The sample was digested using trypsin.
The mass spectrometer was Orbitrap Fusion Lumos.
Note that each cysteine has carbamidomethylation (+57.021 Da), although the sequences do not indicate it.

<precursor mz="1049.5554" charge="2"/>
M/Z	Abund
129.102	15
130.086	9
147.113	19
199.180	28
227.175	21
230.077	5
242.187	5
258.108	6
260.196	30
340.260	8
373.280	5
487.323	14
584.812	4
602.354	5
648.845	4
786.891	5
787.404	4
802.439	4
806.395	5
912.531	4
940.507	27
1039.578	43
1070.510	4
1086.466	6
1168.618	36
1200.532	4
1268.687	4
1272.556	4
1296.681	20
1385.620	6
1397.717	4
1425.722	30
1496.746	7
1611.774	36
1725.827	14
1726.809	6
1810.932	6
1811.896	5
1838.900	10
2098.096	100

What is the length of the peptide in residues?
Residues: 18.

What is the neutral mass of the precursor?
2097.096 Da. Working: subtract the proton mass 1.00728 from the m/z, then multiply by 2.

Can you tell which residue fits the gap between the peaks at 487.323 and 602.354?
That is a gap of 115.031, so it matches aspartate (D) (residue mass 115.027).

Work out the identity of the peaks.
[(2098.096, "precursor"), (1039.578, "b(9)"), (1611.774, "b(14)"), (1168.618, "b(10)"), (1425.722, "b(12)"), (260.196, "y(2)"), (199.180, "a(2)"), (940.507, "b(8)"), (227.175, "b(2)"), (1296.681, "b(11)"), (147.113, "y(1)"), (129.102, "y(1)-H2O"), (1725.827, "b(15)"), (487.323, "y(4)"), (1838.900, "b(16)"), (130.086, "y(1)-NH3"), (340.260, "b(3)"), (1496.746, "b(13)"), (258.108, "EQ internal"), (242.187, "y(2)-H2O"), (602.354, "y(5)"), (373.280, "y(3)"), (786.891, "y(13)(2+)"), (230.077, "DN internal"), (806.395, "b(14)(2+)"), (648.845, "b(11)(2+)"), (1268.687, "a(11)"), (802.439, "y(7)"), (1397.717, "a(12)"), (584.812, "b(10)(2+)")]

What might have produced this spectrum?
LILADREEVEQEADNILK
Confidence: almost certain
Alternative assignments: -

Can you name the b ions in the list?
b2, b3, b8, b9, b10, b11, b12, b13, b14, b15 and b16.

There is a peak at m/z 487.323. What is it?
m/z 487.323 represents y(4), namely the last 4 residues (NILK), charge 1+.